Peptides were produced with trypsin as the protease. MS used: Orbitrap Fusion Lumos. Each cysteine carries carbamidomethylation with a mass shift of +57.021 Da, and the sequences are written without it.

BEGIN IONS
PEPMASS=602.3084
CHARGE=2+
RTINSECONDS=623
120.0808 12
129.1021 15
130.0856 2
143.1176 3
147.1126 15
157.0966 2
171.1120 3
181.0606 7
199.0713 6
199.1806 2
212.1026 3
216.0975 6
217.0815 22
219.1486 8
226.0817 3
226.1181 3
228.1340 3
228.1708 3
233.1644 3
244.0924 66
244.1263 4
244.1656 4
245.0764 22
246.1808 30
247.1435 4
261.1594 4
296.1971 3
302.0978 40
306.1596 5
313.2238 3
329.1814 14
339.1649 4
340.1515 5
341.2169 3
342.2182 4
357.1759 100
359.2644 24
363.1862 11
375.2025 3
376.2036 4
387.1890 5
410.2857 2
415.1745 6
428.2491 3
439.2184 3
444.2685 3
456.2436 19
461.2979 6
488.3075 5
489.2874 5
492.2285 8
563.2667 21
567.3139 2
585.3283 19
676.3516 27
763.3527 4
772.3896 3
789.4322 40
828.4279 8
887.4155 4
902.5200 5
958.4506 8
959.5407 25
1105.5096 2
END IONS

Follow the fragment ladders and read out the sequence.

In neutral form, the 2+ precursor at m/z 602.3084 has a mass of 1202.602 Da.

We read the y series from the C-terminus, starting from water plus a proton (19.018):
y1 147.1126: +128.0948 = K
y3 363.1862: +216.0736 = possibly D + T, or E + S (order not shown)
y4 492.2285: +129.0423 = E
y5 563.2667: +71.0382 = A
y6 676.3516: +113.0849 = L/I
y7 789.4322: +113.0806 = L/I
y8 902.5200: +113.0878 = L/I
y9 959.5407: +57.0207 = G
Interval from the last y ion to the full peptide (MH+): 244.07 = possibly D + E, or M(+15.99) + P (order not shown)

b series, read from the N-terminus, starting from a proton (1.007):
b2 245.0764: +244.0691 = possibly D + E, or M(+15.99) + P (order not shown)
b3 302.0978: +57.0214 = G

That gives (244.0691 Da)GLLLAE(216.0736 Da)K; these steps do not settle the rest. I and L are not distinguished.

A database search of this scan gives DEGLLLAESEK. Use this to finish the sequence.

DE accounts for the 244.0691 gap (calc. 244.070).
SE accounts for the 216.0736 gap (calc. 216.075).
The peptide's calculated mass is 1202.603 Da.

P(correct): 0.99
Peak annotations: 302.0978 [b3], 789.4322 [y7], 676.3516 [y6], 959.5407 [y9], 245.0764 [b2], 217.0815 [a2], 563.2667 [y5], 147.1126 [y1], 129.1021 [y1-H2O], 363.1862 [y3], 492.2285 [y4], 902.5200 [y8], 130.0856 [y1-NH3]